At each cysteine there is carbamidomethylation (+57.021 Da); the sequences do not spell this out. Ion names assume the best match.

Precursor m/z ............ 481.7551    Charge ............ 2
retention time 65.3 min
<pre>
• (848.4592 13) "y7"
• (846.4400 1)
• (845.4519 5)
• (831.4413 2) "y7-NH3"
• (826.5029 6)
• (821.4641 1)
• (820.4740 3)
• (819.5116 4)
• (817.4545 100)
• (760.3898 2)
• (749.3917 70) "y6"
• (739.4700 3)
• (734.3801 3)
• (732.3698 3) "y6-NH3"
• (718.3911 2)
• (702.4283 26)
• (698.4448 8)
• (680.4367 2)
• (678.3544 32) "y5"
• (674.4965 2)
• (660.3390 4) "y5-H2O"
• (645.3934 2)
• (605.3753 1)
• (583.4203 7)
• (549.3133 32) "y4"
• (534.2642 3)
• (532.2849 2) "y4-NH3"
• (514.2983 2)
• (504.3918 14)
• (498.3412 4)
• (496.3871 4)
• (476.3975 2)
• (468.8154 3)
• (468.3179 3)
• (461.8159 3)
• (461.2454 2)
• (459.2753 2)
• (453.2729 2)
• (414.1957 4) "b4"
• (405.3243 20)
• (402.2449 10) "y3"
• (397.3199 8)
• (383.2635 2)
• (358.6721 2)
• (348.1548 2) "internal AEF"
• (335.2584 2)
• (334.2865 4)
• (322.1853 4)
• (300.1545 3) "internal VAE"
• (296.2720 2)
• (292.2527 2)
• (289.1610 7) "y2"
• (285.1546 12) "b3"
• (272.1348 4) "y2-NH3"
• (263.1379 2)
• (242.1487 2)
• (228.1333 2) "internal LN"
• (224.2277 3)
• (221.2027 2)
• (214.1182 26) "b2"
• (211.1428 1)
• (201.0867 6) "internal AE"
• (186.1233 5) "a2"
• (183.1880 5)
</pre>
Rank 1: (carb)-AVAEFLNR - very strong, 99%
Chemical formula: C42H67N13O13
Calculated mass: 961.4981 Da
Precursor mass error: -2.6 ppm
Backbone bonds with an ion: 6 of 7
From protein: Transcription factor AP-2-alpha (TFAP2A, P05549)
Location: 316-323
Precursor neutral mass: 961.496 Da

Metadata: Sample source (organism): Homo sapiens. Sample details: strain: BT-474; material: cultured breast cancer cells; extract: full proteome, hydrophilic strong anion exchange fractionation; fraction: 6. The proteins had been digested by trypsin. Which fragmentation method? HCD.